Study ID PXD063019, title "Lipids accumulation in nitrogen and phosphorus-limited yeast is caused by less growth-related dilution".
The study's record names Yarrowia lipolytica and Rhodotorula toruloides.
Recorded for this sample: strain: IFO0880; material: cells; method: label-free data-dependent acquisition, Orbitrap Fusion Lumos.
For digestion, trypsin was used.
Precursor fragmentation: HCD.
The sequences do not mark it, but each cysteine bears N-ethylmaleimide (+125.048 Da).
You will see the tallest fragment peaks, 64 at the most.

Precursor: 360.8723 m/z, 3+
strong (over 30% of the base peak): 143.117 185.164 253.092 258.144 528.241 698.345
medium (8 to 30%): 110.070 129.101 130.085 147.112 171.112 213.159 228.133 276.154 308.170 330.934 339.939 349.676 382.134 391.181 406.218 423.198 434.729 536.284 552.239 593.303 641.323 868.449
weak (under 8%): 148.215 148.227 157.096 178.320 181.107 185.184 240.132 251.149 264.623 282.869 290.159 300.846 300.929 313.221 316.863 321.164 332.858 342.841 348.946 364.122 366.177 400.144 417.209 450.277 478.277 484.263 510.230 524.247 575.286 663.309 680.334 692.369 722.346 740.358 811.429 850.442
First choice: LVGLGLHDEK
Assignment confidence: 99%
Molecular formula: C48H81N13O15; Monoisotopic mass: 1079.5975 Da; Mass error: -2.3 ppm; Share of listed intensity explained: 80%; Termini: one end was not made by the enzyme
What each peak is: immonium H at 110.07 | y(1)-H2O at 129.10 | y(1)-NH3 at 130.09 | GL-CO internal at 143.12 | y(1) at 147.11 | VG internal at 157.10 | GL internal at 171.11 | a(2) at 185.16 | b(2) at 213.16 | GLG internal at 228.13 | LH internal at 251.15 | HD internal at 253.09 | y(2)-H2O at 258.14 | y(4) 2+ at 264.62 | y(2) at 276.15 | GLH internal at 308.17 | y(5) 2+ at 321.16 | y(6) 2+ at 349.68 | HDE-H2O internal at 364.12 | LHD internal at 366.18 | HDE internal at 382.13 | y(3) at 391.18 | y(7) 2+ at 406.22 | GLHD internal at 423.20 | y(8) 2+ at 434.73 | y(9) 2+ at 484.26 | y(4)-H2O at 510.23 | y(4) at 528.24 | y(5) at 641.32 | y(6)-H2O at 680.33 | y(6) at 698.35 | y(7) at 811.43 | y(8)-H2O at 850.44 | y(8) at 868.45